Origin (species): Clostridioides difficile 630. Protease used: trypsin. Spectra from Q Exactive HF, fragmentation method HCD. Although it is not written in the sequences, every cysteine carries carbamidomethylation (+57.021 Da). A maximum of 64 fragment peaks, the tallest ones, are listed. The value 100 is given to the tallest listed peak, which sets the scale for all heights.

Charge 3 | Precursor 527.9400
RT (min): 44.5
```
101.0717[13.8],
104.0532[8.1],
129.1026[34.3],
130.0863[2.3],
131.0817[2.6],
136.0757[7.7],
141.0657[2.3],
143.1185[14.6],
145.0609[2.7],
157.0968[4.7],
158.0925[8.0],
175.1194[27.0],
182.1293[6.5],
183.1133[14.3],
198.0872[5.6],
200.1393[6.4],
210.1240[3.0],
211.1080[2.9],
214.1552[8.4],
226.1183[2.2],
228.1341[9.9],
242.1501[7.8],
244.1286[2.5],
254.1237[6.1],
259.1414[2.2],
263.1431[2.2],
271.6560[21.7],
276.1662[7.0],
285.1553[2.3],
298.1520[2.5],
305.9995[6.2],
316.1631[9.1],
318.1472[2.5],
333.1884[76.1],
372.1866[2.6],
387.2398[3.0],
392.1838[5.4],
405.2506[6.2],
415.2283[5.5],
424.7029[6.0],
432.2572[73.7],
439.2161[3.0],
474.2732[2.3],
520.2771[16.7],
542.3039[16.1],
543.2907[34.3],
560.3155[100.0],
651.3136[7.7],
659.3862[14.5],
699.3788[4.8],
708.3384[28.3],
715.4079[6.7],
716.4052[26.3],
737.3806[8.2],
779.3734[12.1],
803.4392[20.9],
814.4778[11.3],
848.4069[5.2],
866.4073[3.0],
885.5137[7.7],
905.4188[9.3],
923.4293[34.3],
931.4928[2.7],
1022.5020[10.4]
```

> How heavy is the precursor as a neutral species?
Using (m/z − 1.00728) × 3, the mass is 1580.798 Da.

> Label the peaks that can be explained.
imm Q	101.0717
imm M	104.0532
internal GV-CO	129.1026
imm Y	136.0757
internal SG	145.0609
internal GV	157.0968
y1-NH3	158.0925
y1	175.1194
internal VQ-CO	200.1393
internal SGV-H2O	226.1183
internal VQ	228.1341
internal SGV	244.1286
y2-NH3	259.1414
y5-H2O^2	271.6560
y2	276.1662
internal GVQ	285.1553
y3-NH3	316.1631
y3	333.1884
internal SGVQ	372.1866
b3-H2O	387.2398
internal YID	392.1838
b3	405.2506
y4-NH3	415.2283
b8-H2O^2	424.7029
y4	432.2572
b4	520.2771
y5-H2O	542.3039
y5-NH3	543.2907
y5	560.3155
b5	651.3136
y6	659.3862
y7-NH3	699.3788
b6	708.3384
y7	716.4052
b7	779.3734
y8	803.4392
b8-H2O	848.4069
b8	866.4073
b9-H2O	905.4188
b9	923.4293
y10	931.4928
b10	1022.5020

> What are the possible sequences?
#1 KYIDMGASGVQVGTR: 99%

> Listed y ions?
y1, y2, y3, y4, y5, y6, y7, y8 and y10.

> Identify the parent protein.
Probable nitronate monooxygenase (CD630_21200, Q185Q7), residues 222 to 236.

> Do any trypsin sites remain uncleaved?
The sequence shows 1: after K1.

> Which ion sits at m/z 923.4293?
m/z 923.4293 is b9: the first 9 residues (KYIDMGASG), charge 1+.